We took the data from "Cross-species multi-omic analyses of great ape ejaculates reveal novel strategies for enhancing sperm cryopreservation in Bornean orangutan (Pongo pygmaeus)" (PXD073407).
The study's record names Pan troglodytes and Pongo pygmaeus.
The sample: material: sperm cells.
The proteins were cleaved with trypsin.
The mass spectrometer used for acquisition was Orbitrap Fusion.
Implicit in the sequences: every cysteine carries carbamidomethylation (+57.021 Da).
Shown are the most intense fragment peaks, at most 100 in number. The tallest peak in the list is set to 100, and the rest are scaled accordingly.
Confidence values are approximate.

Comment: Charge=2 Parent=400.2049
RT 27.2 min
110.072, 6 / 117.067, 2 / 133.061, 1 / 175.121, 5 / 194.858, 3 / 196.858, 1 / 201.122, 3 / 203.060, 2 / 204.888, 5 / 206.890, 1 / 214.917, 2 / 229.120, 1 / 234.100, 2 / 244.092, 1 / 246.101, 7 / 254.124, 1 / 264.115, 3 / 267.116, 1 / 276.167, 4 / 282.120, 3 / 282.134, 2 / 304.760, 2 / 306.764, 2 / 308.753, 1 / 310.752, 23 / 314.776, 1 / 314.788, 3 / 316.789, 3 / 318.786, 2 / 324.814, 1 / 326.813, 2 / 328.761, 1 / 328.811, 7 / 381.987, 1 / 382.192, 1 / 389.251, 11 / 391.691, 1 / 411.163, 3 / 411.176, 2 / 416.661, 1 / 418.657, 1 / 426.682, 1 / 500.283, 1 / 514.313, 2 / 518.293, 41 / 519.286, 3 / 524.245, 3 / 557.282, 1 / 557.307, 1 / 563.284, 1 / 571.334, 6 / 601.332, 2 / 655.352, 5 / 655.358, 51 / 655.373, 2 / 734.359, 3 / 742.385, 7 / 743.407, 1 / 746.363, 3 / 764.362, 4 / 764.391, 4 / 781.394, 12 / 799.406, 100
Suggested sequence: GSHELTR
ID confidence: firm, 99%
Mods: none
Molecular formula: C32H54N12O12
Calculated mass: 798.3984 Da
Mass error: -4.0 ppm
Explained intensity: 51%
Cleavages seen: 6 of 6
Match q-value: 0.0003
Precursor neutral mass: 798.395 Da
Fragment ions: imm. H = 110.07; a2 = 117.07; y1 = 175.12; a3 = 254.12; y2 = 276.17; b3 = 282.12; y3 = 389.25; prec-NH3++ = 391.69; b4 = 411.16; y4-H2O = 500.28; y4 = 518.29; b5 = 524.25; y5 = 655.35; y6 = 742.39; prec = 799.41